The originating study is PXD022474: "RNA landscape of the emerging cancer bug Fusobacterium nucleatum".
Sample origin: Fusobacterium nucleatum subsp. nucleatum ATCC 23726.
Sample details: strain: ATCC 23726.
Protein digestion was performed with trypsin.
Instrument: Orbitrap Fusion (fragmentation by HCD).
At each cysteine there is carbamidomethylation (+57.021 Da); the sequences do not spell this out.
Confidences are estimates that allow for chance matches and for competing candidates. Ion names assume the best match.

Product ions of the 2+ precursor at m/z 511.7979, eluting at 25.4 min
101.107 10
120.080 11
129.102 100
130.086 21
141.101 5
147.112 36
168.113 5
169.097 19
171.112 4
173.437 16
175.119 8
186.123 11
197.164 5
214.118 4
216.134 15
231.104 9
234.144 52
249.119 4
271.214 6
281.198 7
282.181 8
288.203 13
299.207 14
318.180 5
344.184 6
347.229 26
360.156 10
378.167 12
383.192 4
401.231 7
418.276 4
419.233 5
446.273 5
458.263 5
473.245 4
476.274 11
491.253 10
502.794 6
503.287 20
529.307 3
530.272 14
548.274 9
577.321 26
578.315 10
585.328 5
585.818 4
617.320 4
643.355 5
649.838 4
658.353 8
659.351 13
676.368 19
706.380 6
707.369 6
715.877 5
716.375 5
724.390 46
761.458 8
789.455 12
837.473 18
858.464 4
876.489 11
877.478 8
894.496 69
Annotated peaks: 101.107 is a(1)+, 120.080 is imm F, 129.102 is y(1)-H2O+, 130.086 is y(1)-NH3+, 147.112 is y(1)+, 168.113 is b(2)-H2O+, 169.097 is b(2)-NH3+, 171.112 is int. GI, 186.123 is b(2)+, 216.134 is y(2)-H2O+, 234.144 is y(2)+, 271.214 is a(3)+, 281.198 is b(3)-H2O+, 282.181 is b(3)-NH3+, 299.207 is b(3)+, 318.180 is int. GIF, 344.184 is int. TEL, 347.229 is y(3)+, 360.156 is int. FTE-H2O, 378.167 is int. FTE, 419.233 is y(7)++, 446.273 is b(4)+, 458.263 is y(4)-H2O+, 476.274 is y(4)+, 491.253 is int. IFTE, 502.794 is parent-H2O++, 503.287 is parent-NH3++, 529.307 is b(5)-H2O+, 577.321 is y(5)+, 658.353 is b(6)-H2O+, 659.351 is b(6)-NH3+, 676.368 is b(6)+, 706.380 is y(6)-H2O+, 707.369 is y(6)-NH3+, 724.390 is y(6)+, 761.458 is a(7)+, 789.455 is b(7)+, 837.473 is y(7)+, 858.464 is b(8)-H2O+, 876.489 is b(8)+, 877.478 is y(8)-NH3+, 894.496 is y(8)+
Proposed peptide: KGIFTELSK - confident, 99%
Modified residues: none; Molecular formula: C47H79N11O14; Calculated mass: 1021.5808 Da; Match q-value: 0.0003; Source protein: Phenylalanine--tRNA ligase alpha subunit (pheS, Q8RHB4); Location: 36-44; Protein's organism: Fusobacterium nucleatum; Order taken from the database: none